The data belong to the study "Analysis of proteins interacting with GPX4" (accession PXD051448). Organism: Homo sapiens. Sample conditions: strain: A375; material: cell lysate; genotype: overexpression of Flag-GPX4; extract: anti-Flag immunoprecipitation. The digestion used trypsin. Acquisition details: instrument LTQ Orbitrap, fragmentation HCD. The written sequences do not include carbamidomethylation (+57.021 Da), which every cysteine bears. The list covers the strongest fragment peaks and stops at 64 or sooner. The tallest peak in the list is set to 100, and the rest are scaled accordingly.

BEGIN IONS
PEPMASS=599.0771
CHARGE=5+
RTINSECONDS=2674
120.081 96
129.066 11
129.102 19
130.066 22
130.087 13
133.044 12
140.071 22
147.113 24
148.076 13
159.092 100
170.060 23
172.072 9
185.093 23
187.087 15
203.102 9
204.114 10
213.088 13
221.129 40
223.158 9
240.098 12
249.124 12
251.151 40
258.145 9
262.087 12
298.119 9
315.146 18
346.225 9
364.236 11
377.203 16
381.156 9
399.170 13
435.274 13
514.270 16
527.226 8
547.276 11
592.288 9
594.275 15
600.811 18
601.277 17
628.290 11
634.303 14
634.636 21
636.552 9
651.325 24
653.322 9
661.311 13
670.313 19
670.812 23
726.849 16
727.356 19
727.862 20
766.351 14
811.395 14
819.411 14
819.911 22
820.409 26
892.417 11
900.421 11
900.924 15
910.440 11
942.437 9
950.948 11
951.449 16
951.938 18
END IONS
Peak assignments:
120.081: Imm-F
129.102: y1-H2O
130.066: y2-NH3++
130.087: y1-NH3
133.044: Imm-C(cam)
147.113: y1
159.092: Imm-W
172.072: GN internal
203.102: a2
213.088: b2-H2O
223.158: LH-CO internal
249.124: y4-NH3++
251.151: LH internal
258.145: y2-H2O
262.087: TC internal
315.146: WQ internal
377.203: y3
399.170: b3-H2O
514.270: y4
527.226: b4-H2O
634.303: y5-NH3
651.325: y5
661.311: y11-H2O++
670.313: y11++
670.812: y11++ isotope
726.849: y12++
727.356: y12++ isotope
727.862: y12++ 2nd isotope
766.351: y6
811.395: y14-NH3++
819.911: y14++
820.409: y14++ isotope
Interpretation: ETWQQGNTFTCSVLHEGLHN(deam)HHTEK (90%)
PTMs: deamidation on N20
Matched intensity: 60%
Bond coverage: 8 of 24
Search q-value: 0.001